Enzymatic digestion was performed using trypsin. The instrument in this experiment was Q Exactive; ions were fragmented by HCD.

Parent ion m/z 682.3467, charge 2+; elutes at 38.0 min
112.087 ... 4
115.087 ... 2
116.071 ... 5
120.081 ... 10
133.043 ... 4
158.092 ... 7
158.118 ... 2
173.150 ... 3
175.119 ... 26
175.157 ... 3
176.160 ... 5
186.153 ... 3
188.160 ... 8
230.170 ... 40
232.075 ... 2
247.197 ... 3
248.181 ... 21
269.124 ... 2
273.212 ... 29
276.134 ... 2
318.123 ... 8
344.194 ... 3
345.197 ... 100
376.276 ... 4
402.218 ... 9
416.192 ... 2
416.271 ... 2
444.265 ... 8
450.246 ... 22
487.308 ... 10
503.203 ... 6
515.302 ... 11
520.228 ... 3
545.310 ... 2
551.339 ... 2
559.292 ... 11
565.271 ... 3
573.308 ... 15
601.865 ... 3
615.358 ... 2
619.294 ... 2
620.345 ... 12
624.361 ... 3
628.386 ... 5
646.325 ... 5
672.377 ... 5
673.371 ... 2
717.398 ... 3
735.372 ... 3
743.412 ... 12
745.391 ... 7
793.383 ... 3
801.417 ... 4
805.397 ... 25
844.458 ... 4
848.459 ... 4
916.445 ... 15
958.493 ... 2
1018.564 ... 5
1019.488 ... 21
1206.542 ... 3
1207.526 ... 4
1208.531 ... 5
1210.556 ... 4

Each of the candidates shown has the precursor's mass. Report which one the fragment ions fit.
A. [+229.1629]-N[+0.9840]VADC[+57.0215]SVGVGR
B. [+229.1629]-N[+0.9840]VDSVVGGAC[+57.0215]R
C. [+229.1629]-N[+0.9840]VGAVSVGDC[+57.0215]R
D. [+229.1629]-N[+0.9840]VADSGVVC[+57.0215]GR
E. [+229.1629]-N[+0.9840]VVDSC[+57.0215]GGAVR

B, i.e. [+229.1629]-N[+0.9840]VDSVVGGAC[+57.0215]R. Matched b and y ion counts: 6 for A, 12 for B, 4 for C, 5 for D and 6 for E.

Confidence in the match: 0.99
Peak labels: 345.197 b(1), 230.170 intact tag, 175.119 y(1), 805.397 y(8), 1019.488 y(10), 559.292 b(3), 318.123 y(2)-NH3, 444.265 b(2), 745.391 b(5), 158.092 y(1)-NH3, 503.203 y(5)-NH3, 646.325 b(4), 112.087 Imm-R-NH3, 133.043 Imm-C(cam), 844.458 b(6), 717.398 a(5), 520.228 y(5), 416.271 a(2), 232.075 AC[+57.0215] internal, 619.294 y(6), 958.493 b(8)